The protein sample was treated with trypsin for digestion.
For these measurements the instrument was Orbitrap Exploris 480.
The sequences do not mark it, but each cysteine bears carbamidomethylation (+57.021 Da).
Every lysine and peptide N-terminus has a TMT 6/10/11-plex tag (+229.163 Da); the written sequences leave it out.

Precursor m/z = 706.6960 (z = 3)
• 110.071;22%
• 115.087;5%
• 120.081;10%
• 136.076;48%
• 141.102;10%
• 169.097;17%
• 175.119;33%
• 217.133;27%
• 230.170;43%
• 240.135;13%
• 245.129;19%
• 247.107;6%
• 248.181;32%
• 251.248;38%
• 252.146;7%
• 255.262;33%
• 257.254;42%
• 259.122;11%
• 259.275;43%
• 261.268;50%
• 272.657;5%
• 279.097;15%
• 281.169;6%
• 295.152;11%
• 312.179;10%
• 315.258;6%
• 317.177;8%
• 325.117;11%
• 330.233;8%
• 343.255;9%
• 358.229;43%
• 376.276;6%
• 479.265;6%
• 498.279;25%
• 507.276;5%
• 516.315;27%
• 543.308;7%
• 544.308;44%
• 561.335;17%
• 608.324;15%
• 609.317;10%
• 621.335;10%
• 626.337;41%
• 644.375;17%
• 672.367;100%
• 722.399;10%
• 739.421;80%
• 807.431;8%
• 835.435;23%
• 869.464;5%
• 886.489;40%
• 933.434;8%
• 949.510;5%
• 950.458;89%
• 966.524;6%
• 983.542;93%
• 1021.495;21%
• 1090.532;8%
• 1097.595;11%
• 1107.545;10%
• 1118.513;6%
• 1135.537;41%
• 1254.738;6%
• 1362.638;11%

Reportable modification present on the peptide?
The answer is no.

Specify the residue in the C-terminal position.
Arginine [R].

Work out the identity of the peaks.
175.119 y(1); 312.179 y(2); 498.279 y(4); 626.337 y(5); 739.421 y(6); 886.489 y(7); 983.542 y(8); 1097.595 y(9); 358.229 b(1); 544.308 b(2); 672.367 b(3); 835.435 b(4); 950.458 b(5); 1021.495 b(6); 1135.537 b(7); 295.152 y(2)-17; 608.324 y(5)-18; 609.317 y(5)-17; 722.399 y(6)-17; 869.464 y(7)-17; 966.524 y(8)-17; 933.434 b(5)-17; 1118.513 b(7)-17; 1362.638 b(9)-17; 330.233 a(1); 516.315 a(2); 644.375 a(3); 807.431 a(4); 1107.545 a(7); 217.133 internal PF-28; 245.129 internal PF; 279.097 internal YD; 110.071 Imm-H; 120.081 Imm-F; 136.076 Imm-Y; 230.170 whole tag

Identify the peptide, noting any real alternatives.
QWQYDANPFLQSVHR
Est. probability: 99%

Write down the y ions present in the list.
y1, y2, y4, y5, y6, y7, y8 and y9.

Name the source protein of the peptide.
Mediator of RNA polymerase II transcription subunit 15 (Med15, Q924H2), residues 741 to 755.

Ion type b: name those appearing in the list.
b1, b2, b3, b4, b5, b6 and b7.

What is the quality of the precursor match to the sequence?
The m/z should be 706.6955 in theory, so the error is +0.8 ppm.